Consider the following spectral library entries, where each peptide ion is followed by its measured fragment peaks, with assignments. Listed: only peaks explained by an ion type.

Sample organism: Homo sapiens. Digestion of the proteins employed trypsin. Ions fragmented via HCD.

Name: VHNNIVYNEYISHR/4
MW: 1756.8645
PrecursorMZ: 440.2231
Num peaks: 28
110.072 64 Imm-H
136.076 699 Imm-Y
175.119 278 y1
201.124 54 internal IS
226.082 64 internal NE-18
235.144 178 internal VY-28
237.135 331 b2
244.093 94 internal NE
263.139 70 internal VY
278.114 289 internal YN
312.180 85 y2
351.175 106 b3
366.152 48 internal HNN
399.210 531 y3
407.156 204 internal YNE
437.228 96 a4
448.192 47 b4-17
459.724 52 y7(2+)
465.221 999 b4
512.294 435 y4
541.256 182 y8(2+)
550.309 124 a5
561.279 101 b5-17
578.305 686 b5
590.791 106 y9(2+)
675.358 450 y5
804.400 274 y6
918.442 187 y7
ID confidence: 0.99

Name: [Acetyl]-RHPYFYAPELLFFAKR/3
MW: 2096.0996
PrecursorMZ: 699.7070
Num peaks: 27
169.098 71 internal AP
175.119 343 y1
199.107 101 internal PE-28
227.102 412 internal PE
340.186 287 internal PEL
372.183 239 b5(2+)
374.248 67 y3
453.714 278 b6(2+)
489.235 197 b7(2+)
489.735 216 b7(2+) isotope
521.317 264 y4
560.828 406 y9(2+)
593.273 66 b9-18(2+)
596.292 196 b4
602.280 300 b9(2+)
668.388 607 y5
715.374 70 b11(2+)
743.358 505 b5
781.477 522 y6
894.554 373 y7
906.427 292 b6
949.469 370 a7
977.462 999 b7
1023.591 267 y8
1120.650 951 y9
1203.537 211 b9
1316.628 76 b10
ID confidence: 0.99